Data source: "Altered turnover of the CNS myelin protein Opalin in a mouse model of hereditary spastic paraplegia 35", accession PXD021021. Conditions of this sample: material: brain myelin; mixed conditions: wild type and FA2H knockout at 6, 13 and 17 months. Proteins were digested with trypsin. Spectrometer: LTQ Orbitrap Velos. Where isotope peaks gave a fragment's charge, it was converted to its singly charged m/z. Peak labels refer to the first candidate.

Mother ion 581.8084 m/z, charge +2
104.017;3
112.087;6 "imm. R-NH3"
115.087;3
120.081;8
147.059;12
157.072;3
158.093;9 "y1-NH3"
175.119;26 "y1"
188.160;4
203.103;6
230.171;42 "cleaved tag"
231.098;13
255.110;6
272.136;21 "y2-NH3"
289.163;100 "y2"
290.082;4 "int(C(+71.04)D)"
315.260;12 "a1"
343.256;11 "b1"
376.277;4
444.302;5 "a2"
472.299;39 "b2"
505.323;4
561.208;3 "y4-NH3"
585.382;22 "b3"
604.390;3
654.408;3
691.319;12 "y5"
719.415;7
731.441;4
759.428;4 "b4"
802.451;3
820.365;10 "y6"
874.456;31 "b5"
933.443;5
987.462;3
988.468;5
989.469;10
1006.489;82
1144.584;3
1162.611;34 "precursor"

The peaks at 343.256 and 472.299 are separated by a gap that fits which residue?
Gap: 129.043 | Match: glutamate (E) | Residue mass: 129.043

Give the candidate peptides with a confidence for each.
  (+229.16)-LELC(+71.04)DNR (99%)

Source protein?
Cytochrome b-c1 complex subunit 6, mitochondrial (Uqcrh, P99028), residues 48 to 54.

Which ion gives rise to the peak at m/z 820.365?
The peak at m/z 820.365 belongs to y6, i.e. the last 6 residues (ELCDNR), charge 1+.

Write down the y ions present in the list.
y1, y2, y5 and y6.

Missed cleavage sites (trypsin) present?
Zero missed sites.